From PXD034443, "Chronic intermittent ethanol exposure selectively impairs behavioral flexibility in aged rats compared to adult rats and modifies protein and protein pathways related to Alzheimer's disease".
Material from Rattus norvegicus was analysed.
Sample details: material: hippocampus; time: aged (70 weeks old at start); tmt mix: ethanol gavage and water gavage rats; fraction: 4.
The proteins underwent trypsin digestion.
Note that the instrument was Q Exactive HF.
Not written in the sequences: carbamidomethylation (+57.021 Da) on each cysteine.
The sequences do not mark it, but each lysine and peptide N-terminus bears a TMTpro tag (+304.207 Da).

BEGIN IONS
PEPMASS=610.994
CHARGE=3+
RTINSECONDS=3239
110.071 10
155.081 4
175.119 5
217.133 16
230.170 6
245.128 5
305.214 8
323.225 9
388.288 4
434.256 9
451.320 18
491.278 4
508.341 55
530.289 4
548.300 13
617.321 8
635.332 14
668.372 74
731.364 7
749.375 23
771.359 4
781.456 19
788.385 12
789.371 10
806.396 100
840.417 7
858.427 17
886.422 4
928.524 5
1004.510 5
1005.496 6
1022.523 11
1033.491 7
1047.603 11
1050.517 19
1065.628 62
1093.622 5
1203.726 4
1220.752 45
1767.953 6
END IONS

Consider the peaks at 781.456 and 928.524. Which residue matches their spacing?
With a residue mass of 147.068, phenylalanine (F) matches the gap of 147.068.

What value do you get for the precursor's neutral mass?
Computed: 1829.960 Da. Method: (m/z − 1.00728) × 3.

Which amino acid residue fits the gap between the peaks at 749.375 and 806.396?
The step is 57.021; glycine (G) has residue mass 57.021 and matches it.

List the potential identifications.
EGGSNGPFLCGK
Match confidence: confident

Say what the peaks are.
internal GP 155.08, internal PF-CO 217.13, internal PF 245.13, intact tag 305.21, b1 434.26, y1 451.32, b2 491.28, y2 508.34, b3-H2O 530.29, b3 548.30, b4-H2O 617.32, b4 635.33, y3 668.37, b5-H2O 731.36, b5 749.38, y4 781.46, b6-H2O 788.39, b6-NH3 789.37, b6 806.40, b7-NH3 886.42, y5 928.52, a8 1022.52, b8-NH3 1033.49, b8 1050.52

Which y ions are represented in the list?
y1, y2, y3, y4 and y5.

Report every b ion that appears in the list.
b1, b2, b3, b4, b5, b6 and b8.

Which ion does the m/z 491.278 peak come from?
That's b2 at m/z 491.278, in other words the first 2 residues (EG), charge 1+.